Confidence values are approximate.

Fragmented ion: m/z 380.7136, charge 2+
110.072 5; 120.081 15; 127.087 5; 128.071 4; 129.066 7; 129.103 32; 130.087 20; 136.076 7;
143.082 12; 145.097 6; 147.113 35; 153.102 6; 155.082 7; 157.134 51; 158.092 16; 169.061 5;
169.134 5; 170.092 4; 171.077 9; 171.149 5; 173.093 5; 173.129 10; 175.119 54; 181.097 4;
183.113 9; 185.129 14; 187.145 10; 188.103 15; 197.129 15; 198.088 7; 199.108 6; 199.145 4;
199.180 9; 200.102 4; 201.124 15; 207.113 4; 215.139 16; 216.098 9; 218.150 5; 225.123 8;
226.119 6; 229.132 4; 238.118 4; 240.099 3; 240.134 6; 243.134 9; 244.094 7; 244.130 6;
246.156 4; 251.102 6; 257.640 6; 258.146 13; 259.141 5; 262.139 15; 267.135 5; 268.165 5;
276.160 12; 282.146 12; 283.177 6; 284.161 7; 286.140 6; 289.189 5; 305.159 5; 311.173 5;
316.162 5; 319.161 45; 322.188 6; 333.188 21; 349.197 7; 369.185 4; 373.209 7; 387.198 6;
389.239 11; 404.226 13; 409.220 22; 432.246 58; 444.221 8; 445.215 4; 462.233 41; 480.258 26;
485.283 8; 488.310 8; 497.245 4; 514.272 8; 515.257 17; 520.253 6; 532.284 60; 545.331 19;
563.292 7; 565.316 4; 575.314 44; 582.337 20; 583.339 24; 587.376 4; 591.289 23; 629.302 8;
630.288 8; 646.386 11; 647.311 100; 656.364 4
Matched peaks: 147.113 [y1], 262.139 [y2], 319.161 [y3], 432.246 [y4], 545.331 [y5], 216.098 [b2], 129.103 [y1-H2O], 130.087 [y1-NH3], 244.130 [y2-H2O], 198.088 [b2-H2O], 311.173 [b3-H2O], 188.103 [a2]
Interpretation: NTILGDK
ID confidence: firm, 99%
Molecular formula: C32H57N9O12; Intensity explained: 20%; Cleavages seen: 5 of 6; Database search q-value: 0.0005; Measured neutral mass: 759.413 Da

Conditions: The origin of the sample is Moorella thermoacetica ATCC 39073. Experimental condition: strain: ATCC 39073. The sample was digested using trypsin. MS instrument: Orbitrap Fusion Lumos | fragmentation: HCD.